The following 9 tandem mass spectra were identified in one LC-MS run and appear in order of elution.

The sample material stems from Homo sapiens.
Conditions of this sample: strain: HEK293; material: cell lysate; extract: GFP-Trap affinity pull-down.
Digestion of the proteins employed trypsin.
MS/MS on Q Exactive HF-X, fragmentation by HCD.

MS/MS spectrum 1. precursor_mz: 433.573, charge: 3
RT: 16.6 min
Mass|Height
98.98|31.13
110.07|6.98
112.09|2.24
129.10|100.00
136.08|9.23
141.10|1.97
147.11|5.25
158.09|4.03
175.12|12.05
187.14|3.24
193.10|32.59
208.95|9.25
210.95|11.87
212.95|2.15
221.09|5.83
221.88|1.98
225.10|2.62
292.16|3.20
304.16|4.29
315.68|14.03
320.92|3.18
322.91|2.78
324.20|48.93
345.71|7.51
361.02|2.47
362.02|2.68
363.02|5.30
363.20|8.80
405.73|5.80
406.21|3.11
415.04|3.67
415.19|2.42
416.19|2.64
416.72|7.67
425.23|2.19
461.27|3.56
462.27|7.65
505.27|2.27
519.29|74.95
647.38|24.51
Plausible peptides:
  VSHVADTKVNTK (90%)
Elemental formula: C55H95N17O19
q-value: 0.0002
Annotation: 110.07 -> H immonium | 129.10 -> y(1)-18 | 147.11 -> y(1) | 345.71 -> y(6)^2 | 461.27 -> y(4)
Likely interfering peptide: GYKGVTSR, 2+, precursor 434.24. Ions: 175.12 -> y(1) | 221.09 -> b(2) | 363.20 -> y(3) | 406.21 -> b(4) | 462.27 -> y(4) | 519.29 -> y(5) | 647.38 -> y(6)

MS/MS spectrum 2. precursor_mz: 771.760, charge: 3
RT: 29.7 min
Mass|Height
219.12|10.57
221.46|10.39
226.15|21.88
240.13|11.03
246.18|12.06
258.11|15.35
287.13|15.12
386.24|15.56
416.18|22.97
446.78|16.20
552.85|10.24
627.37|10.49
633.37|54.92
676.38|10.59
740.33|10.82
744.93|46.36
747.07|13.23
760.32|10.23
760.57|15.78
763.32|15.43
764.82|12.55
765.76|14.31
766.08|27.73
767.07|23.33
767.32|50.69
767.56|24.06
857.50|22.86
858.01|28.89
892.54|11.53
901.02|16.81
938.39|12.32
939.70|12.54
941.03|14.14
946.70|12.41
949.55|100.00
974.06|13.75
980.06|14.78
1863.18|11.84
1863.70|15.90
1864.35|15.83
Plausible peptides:
  ASQEPSPKPGTEVIPAAPRKPR (90%)
Elemental formula: C101H169N31O31
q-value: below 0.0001
Annotation: 240.13 -> int PAA | 287.13 -> b(3) | 416.18 -> b(4) | 446.78 -> y(8)^2 | 552.85 -> y(10)^2 | 676.38 -> y(19)^3 | 744.93 -> y(14)^2 | 765.76 -> precursor-18^3 | 766.08 -> precursor-17^3 | 857.50 -> y(16)^2 | 892.54 -> y(8) | 901.02 -> y(17)^2 | 941.03 -> y(18)-17^2 | 949.55 -> y(18)^2

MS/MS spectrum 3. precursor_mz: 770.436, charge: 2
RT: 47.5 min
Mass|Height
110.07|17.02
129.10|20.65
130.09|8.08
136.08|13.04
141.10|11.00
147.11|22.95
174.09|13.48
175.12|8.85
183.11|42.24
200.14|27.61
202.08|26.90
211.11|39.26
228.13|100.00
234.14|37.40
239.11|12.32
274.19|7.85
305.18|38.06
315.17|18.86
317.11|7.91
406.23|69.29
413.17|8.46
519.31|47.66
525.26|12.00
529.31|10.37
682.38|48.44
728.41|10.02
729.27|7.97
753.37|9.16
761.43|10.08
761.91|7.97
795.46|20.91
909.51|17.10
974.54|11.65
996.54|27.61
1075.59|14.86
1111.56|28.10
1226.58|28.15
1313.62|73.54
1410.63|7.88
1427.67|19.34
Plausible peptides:
  LLTHTFVAQPGLSR (90%)
Elemental formula: C70H114N20O19
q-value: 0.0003
Annotation: 110.07 -> H immonium | 175.12 -> y(1) | 529.31 -> y(5) | 728.41 -> y(7) | 761.43 -> precursor-18^2 | 974.54 -> y(9) | 1075.59 -> y(10)
Likely interfering peptide: INSDDSNLYLTASK, 2+, precursor 770.88. Ions: 147.11 -> y(1) | 228.13 -> b(2) | 234.14 -> y(2) | 305.18 -> y(3) | 315.17 -> b(3) | 406.23 -> y(4) | 519.31 -> y(5) | 682.38 -> y(6) | 795.46 -> y(7) | 996.54 -> y(9) | 1111.56 -> y(10) | 1226.58 -> y(11) | 1313.62 -> y(12) | 1427.67 -> y(13)

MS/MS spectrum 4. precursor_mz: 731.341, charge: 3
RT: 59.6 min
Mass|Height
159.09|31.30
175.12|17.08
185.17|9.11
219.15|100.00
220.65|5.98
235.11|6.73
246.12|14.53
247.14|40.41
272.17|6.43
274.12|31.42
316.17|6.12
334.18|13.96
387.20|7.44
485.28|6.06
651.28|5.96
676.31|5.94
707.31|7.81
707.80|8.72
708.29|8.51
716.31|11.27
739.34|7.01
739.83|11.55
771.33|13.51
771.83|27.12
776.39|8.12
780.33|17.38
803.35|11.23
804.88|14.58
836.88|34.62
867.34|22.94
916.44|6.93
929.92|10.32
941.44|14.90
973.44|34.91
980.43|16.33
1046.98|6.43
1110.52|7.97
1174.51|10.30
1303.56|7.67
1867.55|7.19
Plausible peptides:
  VFSWLQQEGHLSEEEM[Oxidation]AR (99%)
Elemental formula: C95H142N26O32S
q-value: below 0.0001
Annotation: 159.09 -> W immonium | 175.12 -> y(1) | 219.15 -> a(2) | 235.11 -> int FS | 246.12 -> int SW-28 | 247.14 -> b(2) | 274.12 -> int SW | 316.17 -> b(3)-18 | 334.18 -> b(3) | 387.20 -> int SWL | 651.28 -> y(5) | 707.31 -> y(12)-18^2 | 707.80 -> y(12)-17^2 | 716.31 -> y(12)^2 | 771.33 -> y(13)-18^2 | 771.83 -> y(13)-17^2 | 780.33 -> y(6) | 803.35 -> y(7)-64 | 804.88 -> y(14)-64^2 | 836.88 -> y(14)^2 | 867.34 -> y(7) | 916.44 -> y(8)-64 | 929.92 -> y(15)^2 | 941.44 -> y(16)-64^2 | 973.44 -> y(16)^2 | 980.43 -> y(8) | 1046.98 -> y(17)^2 | 1110.52 -> y(10)-64 | 1174.51 -> y(10) | 1303.56 -> y(11)

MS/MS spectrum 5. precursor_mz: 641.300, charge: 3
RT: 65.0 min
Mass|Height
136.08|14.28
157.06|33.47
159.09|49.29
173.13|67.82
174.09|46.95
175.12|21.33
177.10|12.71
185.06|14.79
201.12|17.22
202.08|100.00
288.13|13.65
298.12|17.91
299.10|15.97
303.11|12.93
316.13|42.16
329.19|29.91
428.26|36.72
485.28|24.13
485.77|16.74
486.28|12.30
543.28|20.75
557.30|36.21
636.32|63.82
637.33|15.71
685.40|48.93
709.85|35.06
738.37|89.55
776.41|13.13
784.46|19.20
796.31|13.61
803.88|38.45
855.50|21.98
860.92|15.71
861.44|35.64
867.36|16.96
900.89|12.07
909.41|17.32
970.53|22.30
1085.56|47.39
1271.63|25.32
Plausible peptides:
  NSNMGFWDDAVKEVGPR (99%)
Elemental formula: C83H124N24O27S
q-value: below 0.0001
Annotation: 159.09 -> W immonium | 174.09 -> a(2) | 175.12 -> y(1) | 185.06 -> b(2)-17 | 202.08 -> b(2) | 288.13 -> a(3) | 298.12 -> b(3)-18 | 299.10 -> b(3)-17 | 303.11 -> int NMG | 316.13 -> b(3) | 329.19 -> y(3) | 428.26 -> y(4) | 485.77 -> y(9)^2 | 543.28 -> y(10)^2 | 557.30 -> y(5) | 636.32 -> y(11)^2 | 685.40 -> y(6) | 709.85 -> y(12)^2 | 738.37 -> y(13)^2 | 784.46 -> y(7) | 803.88 -> y(14)^2 | 855.50 -> y(8) | 860.92 -> y(15)^2 | 970.53 -> y(9) | 1085.56 -> y(10) | 1271.63 -> y(11)

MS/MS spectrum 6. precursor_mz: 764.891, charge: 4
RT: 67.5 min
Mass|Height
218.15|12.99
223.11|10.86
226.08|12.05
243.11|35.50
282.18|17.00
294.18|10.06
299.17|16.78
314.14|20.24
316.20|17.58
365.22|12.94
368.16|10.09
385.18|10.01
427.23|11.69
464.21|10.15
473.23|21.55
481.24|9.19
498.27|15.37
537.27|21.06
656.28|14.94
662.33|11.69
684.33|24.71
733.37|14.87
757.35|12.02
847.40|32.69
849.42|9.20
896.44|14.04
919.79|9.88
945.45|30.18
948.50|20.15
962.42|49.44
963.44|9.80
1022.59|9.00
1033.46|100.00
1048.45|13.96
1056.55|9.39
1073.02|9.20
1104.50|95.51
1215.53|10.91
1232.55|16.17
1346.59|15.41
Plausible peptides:
  VTVAGLAGKDPVQCSRDVVICPDASLEDAK (90%)
Elemental formula: C129H218N36O45S2
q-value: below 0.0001
Annotation: 218.15 -> y(2) | 282.18 -> b(3)-18 | 473.23 -> y(9)^2 | 662.33 -> y(6) | 733.37 -> y(7) | 849.42 -> b(17)^2 | 919.79 -> y(27)^3 | 945.45 -> y(9) | 948.50 -> b(19)^2 | 1048.45 -> y(10) | 1056.55 -> b(21)^2 | 1073.02 -> y(20)^2
Likely interfering peptide: LANQAADYFGDAFK, 2+, precursor 765.86. Ions: 294.18 -> y(2) | 299.17 -> b(3) | 365.22 -> y(3) | 427.23 -> b(4) | 498.27 -> b(5) | 537.27 -> y(5) | 684.33 -> b(7) | 847.40 -> y(7) | 962.42 -> y(8) | 1033.46 -> y(9) | 1104.50 -> y(10) | 1232.55 -> y(11) | 1346.59 -> y(12)

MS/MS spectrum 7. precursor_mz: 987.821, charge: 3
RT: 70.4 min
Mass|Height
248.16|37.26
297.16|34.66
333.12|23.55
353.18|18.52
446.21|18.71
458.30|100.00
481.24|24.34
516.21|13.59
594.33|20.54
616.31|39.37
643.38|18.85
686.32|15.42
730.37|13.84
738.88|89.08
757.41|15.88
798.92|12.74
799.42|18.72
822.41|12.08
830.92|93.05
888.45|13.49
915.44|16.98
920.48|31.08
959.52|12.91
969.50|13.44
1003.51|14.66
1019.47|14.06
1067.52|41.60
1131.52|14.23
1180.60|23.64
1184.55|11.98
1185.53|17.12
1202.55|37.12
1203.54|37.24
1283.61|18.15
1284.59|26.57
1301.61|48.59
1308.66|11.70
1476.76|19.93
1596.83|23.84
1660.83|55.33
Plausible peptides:
  M[Oxidation]GQLGLGNQTDAVPSPAQIM[Oxidation]YNGQPITK (99%)
Elemental formula: C126H205N35O43S2
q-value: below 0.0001
Annotation: 248.16 -> y(2) | 297.16 -> int PAQ | 333.12 -> b(3) | 446.21 -> b(4) | 458.30 -> y(4) | 481.24 -> int PSPAQ | 594.33 -> int PSPAQI | 616.31 -> b(6) | 643.38 -> y(6) | 730.37 -> y(13)-17^2 | 738.88 -> y(13)^2 | 757.41 -> y(7) | 798.92 -> y(15)-64^2 | 799.42 -> y(15)-64^2 iso1 | 822.41 -> y(15)-17^2 | 830.92 -> y(15)^2 | 915.44 -> b(9) | 920.48 -> y(8) | 1067.52 -> y(9) | 1131.52 -> b(11) | 1180.60 -> y(10) | 1184.55 -> b(12)-18 | 1185.53 -> b(12)-17 | 1202.55 -> b(12) | 1203.54 -> b(12) iso1 | 1283.61 -> b(13)-18 | 1284.59 -> b(13)-17 | 1301.61 -> b(13) | 1308.66 -> y(11) | 1476.76 -> y(13) | 1596.83 -> y(15)-64 | 1660.83 -> y(15)

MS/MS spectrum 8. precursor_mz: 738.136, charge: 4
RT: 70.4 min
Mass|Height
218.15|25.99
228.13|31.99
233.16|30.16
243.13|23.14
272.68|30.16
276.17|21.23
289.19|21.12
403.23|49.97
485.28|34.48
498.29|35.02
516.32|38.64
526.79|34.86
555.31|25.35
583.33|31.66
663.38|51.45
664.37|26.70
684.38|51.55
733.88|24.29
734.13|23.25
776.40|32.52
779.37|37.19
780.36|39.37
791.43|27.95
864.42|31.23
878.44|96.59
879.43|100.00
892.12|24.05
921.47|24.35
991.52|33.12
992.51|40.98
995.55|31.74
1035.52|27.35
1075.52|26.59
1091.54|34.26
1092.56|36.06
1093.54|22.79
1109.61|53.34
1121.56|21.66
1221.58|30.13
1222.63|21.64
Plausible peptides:
  KFIADCYTRLEAASSALGGPTLTHAVTR (90%)
Elemental formula: C129H209N37O40S
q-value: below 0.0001
Annotation: 228.13 -> int LGG | 276.17 -> b(2) | 498.29 -> y(9)^2 | 526.79 -> y(10)^2 | 555.31 -> y(11)^2 | 583.33 -> y(5) | 684.38 -> y(6) | 733.88 -> precursor-17^4 | 734.13 -> precursor-17^4 iso1 | 864.42 -> b(16)^2 | 892.12 -> b(26)^3 | 995.55 -> y(9) | 1109.61 -> y(11)

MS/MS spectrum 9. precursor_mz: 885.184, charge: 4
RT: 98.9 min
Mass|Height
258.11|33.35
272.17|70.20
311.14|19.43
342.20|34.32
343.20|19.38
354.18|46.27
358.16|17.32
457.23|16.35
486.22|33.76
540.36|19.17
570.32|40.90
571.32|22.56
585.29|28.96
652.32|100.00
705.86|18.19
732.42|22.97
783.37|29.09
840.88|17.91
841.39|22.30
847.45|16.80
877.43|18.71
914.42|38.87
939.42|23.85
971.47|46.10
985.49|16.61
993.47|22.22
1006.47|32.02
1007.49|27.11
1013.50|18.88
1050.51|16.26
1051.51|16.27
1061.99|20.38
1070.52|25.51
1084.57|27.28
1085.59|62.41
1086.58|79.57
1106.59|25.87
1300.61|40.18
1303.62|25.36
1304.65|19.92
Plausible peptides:
  DIEQVPQQPTYVQALFDFDPQEDGELGFRR (90%)
Elemental formula: C158H233N41O52
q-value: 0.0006
Annotation: 354.18 -> int PQQ | 358.16 -> b(3) | 486.22 -> b(4) | 585.29 -> b(5) | 652.32 -> y(11)^2 | 783.37 -> y(13)^2 | 840.88 -> y(14)^2 | 914.42 -> y(15)^2 | 1006.47 -> y(17)^2 | 1061.99 -> y(18)-17^2 | 1070.52 -> y(18)^2 | 1300.61 -> y(22)^2 | 1303.62 -> y(11)